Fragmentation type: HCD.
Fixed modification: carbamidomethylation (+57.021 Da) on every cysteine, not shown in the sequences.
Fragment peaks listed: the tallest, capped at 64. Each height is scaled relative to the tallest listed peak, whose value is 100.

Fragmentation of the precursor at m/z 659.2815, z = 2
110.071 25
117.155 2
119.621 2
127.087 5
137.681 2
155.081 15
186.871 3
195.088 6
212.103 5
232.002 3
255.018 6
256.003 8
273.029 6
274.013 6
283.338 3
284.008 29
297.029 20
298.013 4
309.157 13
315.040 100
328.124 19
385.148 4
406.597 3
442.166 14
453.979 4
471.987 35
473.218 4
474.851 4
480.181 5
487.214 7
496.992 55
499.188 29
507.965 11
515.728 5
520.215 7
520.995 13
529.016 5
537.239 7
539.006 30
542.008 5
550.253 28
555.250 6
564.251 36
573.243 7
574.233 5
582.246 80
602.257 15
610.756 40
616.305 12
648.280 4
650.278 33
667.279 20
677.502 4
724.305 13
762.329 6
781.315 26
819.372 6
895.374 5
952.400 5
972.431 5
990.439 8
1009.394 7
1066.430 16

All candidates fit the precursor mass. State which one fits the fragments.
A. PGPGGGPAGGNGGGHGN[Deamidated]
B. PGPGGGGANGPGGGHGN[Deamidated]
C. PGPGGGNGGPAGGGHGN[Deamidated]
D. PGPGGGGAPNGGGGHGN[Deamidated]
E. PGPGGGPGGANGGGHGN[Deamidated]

Best fit: C

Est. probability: 99%
Marked peaks: {"110.071": "imm(H)", "127.087": "a(2)", "155.081": "b(2)", "195.088": "internal GH", "212.103": "internal GPG", "309.157": "b(4)", "328.124": "y(3)", "385.148": "y(4)", "442.166": "y(5)", "499.188": "y(6)", "520.215": "b(7)-NH3", "537.239": "b(7)", "555.250": "b(15)-H2O^2+", "564.251": "b(15)^2+", "582.246": "y(15)^2+", "610.756": "y(16)^2+", "650.278": "precursor-H2O^2+", "667.279": "y(8)", "724.305": "y(9)", "781.315": "y(10)", "819.372": "b(11)", "895.374": "y(11)", "952.400": "y(12)", "972.431": "b(14)-H2O", "990.439": "b(14)", "1009.394": "y(13)", "1066.430": "y(14)"}